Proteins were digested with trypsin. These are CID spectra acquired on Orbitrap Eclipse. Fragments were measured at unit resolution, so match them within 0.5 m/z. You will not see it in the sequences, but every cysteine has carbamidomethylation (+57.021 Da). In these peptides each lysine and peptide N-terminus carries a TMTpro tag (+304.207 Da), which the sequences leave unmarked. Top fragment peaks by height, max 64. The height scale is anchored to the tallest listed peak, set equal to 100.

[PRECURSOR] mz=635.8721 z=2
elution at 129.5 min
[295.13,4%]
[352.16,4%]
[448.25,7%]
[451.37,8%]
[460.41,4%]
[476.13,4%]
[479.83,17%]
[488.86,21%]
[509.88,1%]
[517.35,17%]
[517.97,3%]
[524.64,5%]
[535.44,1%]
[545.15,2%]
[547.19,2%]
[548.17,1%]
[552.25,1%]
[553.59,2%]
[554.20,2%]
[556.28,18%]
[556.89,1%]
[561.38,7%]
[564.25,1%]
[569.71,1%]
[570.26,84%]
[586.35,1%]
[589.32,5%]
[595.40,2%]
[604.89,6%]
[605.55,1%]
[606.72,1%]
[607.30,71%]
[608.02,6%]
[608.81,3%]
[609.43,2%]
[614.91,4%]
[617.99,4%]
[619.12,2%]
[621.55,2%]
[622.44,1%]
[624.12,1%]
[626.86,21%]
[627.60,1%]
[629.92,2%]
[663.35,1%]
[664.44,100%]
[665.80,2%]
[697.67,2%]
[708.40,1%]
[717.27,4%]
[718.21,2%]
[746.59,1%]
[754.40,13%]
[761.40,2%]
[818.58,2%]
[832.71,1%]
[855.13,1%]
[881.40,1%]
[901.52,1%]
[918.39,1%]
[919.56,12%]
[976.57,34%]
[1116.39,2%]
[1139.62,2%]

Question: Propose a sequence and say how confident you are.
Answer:
1. VIFPGTGYL (confident)

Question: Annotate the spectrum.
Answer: 295.13 -> y2, 352.16 -> y3, 517.35 -> b2, 589.32 -> y6-H2O, 607.30 -> y6, 626.86 -> precursor-H2O^2+, 664.44 -> b3, 754.40 -> y7, 818.58 -> b5, 919.56 -> b6, 976.57 -> b7

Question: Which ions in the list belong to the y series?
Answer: y2, y3, y6 and y7.

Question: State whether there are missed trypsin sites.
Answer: No site was missed.

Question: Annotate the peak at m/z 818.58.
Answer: The annotation at m/z 818.58 is b5, which stands for the first 5 residues (VIFPG), charge 1+.